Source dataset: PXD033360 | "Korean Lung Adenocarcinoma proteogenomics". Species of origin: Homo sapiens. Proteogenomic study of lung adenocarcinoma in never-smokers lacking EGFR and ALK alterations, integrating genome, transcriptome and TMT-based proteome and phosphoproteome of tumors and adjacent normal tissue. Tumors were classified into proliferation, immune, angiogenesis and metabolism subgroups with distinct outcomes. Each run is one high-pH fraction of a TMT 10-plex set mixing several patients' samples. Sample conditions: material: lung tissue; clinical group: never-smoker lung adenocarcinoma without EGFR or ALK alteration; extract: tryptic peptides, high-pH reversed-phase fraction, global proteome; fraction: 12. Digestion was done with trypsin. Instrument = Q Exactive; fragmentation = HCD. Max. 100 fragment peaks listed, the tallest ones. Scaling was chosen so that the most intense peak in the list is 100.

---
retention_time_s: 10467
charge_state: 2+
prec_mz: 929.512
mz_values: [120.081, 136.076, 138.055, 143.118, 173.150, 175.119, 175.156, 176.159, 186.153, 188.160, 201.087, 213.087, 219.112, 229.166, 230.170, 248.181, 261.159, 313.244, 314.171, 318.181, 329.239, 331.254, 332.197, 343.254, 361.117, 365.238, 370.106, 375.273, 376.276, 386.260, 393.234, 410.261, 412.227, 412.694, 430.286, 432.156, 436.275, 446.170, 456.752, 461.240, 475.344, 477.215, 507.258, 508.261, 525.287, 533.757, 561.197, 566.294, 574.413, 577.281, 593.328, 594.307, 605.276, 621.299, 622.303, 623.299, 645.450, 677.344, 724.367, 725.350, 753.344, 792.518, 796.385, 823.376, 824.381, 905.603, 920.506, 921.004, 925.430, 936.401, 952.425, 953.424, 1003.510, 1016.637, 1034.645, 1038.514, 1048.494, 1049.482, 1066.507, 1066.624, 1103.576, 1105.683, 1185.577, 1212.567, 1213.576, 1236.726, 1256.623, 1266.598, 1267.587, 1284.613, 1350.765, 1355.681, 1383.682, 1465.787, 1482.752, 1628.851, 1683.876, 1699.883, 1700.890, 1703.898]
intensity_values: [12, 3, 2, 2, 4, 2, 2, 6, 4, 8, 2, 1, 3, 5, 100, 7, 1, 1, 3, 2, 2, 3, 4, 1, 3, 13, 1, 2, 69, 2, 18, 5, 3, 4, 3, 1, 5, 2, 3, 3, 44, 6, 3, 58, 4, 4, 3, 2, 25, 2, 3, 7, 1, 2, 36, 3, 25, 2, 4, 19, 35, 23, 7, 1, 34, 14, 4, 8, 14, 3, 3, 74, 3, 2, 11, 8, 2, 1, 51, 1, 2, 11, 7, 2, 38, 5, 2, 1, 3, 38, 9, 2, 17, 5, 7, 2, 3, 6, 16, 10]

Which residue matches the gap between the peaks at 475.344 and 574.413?
gap=99.069; residue=valine (V); residue mass=99.068

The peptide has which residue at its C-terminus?
Residue: lysine (K).

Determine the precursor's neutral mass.
M = (m/z − 1.00728) × 2 = 1857.009 Da.

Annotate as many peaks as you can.
immonium F at 120.081 | immonium Y at 136.076 | internal AE at 201.087 | internal FA at 219.112 | cleaved tag at 230.170 | internal LF at 261.159 | internal AEL at 314.171 | internal FAV at 318.181 | internal LFA at 332.197 | internal DNM at 361.117 | a1 at 365.238 | y1 at 376.276 | b1 at 393.234 | internal DNMA at 432.156 | internal NMAE at 446.170 | internal AELF at 461.240 | y2 at 475.344 | b2 at 508.261 | y3 at 574.413 | a3 at 594.307 | b3-NH3 at 605.276 | b3 at 622.303 | y4 at 645.450 | a4 at 725.350 | b4 at 753.344 | y5 at 792.518 | a5 at 796.385 | b5 at 824.381 | y6 at 905.603 | p-H2O^2+ at 920.506 | p-NH3^2+ at 921.004 | a6 at 925.430 | b6-NH3 at 936.401 | b6 at 953.424 | y7-H2O at 1016.637 | y7 at 1034.645 | a7 at 1038.514 | b7-H2O at 1048.494 | b7-NH3 at 1049.482 | b7 at 1066.507 | y8 at 1105.683 | a8 at 1185.577 | b8 at 1213.576 | y9 at 1236.726 | a9 at 1256.623 | b9-H2O at 1266.598 | b9-NH3 at 1267.587 | b9 at 1284.613 | y10 at 1350.765 | a10 at 1355.681 | b10 at 1383.682 | y11 at 1465.787 | b11 at 1482.752

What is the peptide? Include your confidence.
[+229.1629]-YDNMAELFAVVK[+229.1629], probability 99%

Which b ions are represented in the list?
b1, b2, b3, b4, b5, b6, b7, b8, b9, b10 and b11.

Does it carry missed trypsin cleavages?
The peptide contains none.